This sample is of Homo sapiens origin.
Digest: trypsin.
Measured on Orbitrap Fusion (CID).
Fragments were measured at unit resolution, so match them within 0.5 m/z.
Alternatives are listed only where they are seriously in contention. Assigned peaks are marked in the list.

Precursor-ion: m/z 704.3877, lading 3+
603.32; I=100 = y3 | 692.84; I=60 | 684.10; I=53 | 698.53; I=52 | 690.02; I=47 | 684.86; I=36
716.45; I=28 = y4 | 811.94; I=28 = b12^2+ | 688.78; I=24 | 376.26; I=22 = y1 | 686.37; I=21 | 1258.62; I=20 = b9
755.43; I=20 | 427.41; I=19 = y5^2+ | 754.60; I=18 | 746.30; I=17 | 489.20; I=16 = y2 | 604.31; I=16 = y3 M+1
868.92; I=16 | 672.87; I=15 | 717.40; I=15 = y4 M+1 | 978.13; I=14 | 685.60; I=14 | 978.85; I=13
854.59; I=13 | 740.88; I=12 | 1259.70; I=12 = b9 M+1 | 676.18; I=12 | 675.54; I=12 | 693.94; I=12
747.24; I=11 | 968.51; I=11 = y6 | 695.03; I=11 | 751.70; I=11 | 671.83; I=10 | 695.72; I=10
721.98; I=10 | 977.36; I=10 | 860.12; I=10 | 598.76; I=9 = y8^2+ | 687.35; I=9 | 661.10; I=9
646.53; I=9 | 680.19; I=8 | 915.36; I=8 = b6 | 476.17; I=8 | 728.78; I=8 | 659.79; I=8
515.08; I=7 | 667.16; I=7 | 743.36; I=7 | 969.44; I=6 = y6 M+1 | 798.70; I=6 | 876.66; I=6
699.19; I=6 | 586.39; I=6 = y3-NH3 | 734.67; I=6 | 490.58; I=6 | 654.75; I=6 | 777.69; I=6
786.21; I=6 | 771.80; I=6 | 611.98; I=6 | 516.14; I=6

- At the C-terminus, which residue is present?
  The residue is lysine (K).

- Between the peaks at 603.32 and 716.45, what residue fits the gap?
  Observed 113.13, residue mass 113.08, matched to leucine or isoleucine (L/I).

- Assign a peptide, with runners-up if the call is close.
  (+229.16)-EGVK(+42.01)TENNDHINLK(+229.16) [99%]